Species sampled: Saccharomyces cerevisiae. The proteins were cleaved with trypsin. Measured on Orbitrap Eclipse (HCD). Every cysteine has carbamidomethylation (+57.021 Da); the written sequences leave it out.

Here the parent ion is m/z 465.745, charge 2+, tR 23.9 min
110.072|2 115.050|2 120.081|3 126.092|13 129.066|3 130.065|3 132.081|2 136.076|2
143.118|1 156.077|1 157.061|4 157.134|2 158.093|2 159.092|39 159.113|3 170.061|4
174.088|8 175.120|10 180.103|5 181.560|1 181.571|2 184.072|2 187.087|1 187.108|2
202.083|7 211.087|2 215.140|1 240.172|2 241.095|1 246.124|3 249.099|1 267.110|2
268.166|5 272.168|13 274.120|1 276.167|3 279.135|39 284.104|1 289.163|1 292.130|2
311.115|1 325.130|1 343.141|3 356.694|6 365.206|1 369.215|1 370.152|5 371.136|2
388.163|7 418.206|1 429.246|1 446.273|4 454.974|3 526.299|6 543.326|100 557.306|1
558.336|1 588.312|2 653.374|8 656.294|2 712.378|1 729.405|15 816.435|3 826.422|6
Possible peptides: {"NSWPK[+42.0106]TR": 0.99}
PTMs: acetylation on K5; Theoretical neutral mass: 929.4719 Da; Share of listed intensity explained: 68%; Backbone bonds with an ion: 6 of 6; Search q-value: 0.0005; From protein: Large ribosomal subunit protein uL2B (RPL2B, P0CX46); Location: 194-200
What each peak is: 175.120 (y1), 276.167 (y2), 446.273 (y3), 543.326 (y4), 272.168 (y4++), 729.405 (y5), 365.206 (y5++), 816.435 (y6), 202.083 (b2), 388.163 (b3), 158.093 (y1-NH3), 429.246 (y3-NH3), 526.299 (y4-NH3), 712.378 (y5-NH3), 356.694 (y5-NH3++), 184.072 (b2-H2O), 370.152 (b3-H2O), 371.136 (b3-NH3), 174.088 (a2), 240.172 (internal PK[+42.0106]-CO), 246.124 (internal SW-CO), 268.166 (internal PK[+42.0106]), 274.120 (internal SW), 369.215 (internal PK[+42.0106]T), 126.092 (Imm-K(ac)-NH3), 143.118 (Imm-K(ac)), 159.092 (Imm-W)